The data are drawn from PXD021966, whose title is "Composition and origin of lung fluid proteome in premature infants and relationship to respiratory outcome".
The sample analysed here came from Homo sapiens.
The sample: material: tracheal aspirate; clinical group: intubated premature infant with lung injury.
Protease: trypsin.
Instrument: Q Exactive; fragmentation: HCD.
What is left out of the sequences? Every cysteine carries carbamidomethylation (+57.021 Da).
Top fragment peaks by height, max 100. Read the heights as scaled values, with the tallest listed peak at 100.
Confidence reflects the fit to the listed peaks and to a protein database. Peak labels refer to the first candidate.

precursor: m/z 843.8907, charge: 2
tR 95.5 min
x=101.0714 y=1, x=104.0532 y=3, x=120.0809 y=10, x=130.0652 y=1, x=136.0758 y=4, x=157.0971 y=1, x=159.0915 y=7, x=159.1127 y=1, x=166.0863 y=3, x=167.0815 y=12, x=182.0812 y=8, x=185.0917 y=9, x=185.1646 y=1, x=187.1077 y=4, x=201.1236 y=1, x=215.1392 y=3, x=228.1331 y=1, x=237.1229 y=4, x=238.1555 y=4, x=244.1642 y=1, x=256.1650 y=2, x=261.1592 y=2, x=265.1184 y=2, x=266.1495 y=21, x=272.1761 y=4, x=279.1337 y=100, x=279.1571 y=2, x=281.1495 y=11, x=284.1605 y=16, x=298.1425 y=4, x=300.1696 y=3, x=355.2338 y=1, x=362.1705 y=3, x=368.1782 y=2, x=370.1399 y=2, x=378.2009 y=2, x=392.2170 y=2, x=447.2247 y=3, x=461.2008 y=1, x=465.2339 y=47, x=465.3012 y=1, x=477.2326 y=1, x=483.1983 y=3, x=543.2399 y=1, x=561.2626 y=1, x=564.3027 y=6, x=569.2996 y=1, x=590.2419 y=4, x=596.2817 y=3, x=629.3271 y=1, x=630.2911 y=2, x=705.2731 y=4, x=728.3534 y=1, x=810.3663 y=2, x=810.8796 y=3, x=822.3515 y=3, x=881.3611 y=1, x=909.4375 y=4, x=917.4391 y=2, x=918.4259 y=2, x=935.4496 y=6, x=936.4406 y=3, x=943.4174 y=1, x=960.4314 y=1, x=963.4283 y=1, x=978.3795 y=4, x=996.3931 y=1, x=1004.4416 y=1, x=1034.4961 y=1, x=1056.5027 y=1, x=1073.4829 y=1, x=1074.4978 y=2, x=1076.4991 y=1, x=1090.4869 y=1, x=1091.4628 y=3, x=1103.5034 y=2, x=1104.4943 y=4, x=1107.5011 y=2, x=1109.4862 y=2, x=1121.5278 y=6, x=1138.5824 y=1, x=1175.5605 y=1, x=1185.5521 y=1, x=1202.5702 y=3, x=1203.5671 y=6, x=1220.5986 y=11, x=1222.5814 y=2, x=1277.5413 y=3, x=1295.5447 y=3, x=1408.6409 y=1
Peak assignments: 120.0809 [imm(F)] | 136.0758 [imm(Y)] | 159.0915 [imm(W)] | 182.0812 [y1+] | 272.1761 [a2+] | 279.1337 [y2+] | 300.1696 [b2+] | 392.2170 [y3+] | 461.2008 [PAEY internal] | 590.2419 [PAEYE internal] | 705.2731 [PAEYED internal] | 1004.4416 [b8+] | 1090.4869 [y9+] | 1277.5413 [b11-H2O+] | 1295.5447 [b11+] | 1408.6409 [b12+]
Proposed sequence: WLPAEYEDGFSLPY
Estimated confidence: 65%